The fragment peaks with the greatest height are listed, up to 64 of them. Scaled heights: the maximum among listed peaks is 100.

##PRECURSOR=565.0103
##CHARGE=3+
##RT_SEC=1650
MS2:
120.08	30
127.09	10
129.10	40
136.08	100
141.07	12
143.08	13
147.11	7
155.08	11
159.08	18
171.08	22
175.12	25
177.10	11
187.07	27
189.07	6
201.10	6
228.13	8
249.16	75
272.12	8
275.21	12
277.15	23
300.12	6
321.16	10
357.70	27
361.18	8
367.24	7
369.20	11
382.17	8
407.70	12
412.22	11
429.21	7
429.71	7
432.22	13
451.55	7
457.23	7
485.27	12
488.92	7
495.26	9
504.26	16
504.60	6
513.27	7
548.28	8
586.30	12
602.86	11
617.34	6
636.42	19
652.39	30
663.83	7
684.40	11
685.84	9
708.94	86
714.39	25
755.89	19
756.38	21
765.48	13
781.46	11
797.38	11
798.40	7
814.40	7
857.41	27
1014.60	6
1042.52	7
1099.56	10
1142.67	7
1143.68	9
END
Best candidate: YLIVVRPAPPPSQKK (prob. 99%)
Modifications: none; Formula: C80H133N21O19; Monoisotopic mass: 1692.0087 Da; Mass error: +0.2 ppm; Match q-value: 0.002; From protein: Target of Nesh-SH3 (ABI3BP, Q7Z7G0); Location: 92-106; Organism: Homo sapiens; Measured neutral mass: 1692.009 Da
Matched peaks: 129.10: y1-H2O, 136.08: Y immonium, 147.11: y1, 249.16: a2, 275.21: y2, 277.15: b2, 602.86: y11(2+), 652.39: y12(2+), 684.40: y6, 708.94: y13(2+), 765.48: y14(2+), 781.46: y7

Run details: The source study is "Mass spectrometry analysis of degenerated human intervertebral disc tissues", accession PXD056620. Taxonomy: Homo sapiens. Sample details: material: intervertebral disc; clinical group: degenerative disc disease. The digesting enzyme was trypsin. Precursors were fragmented using HCD; instrument: Q Exactive HF.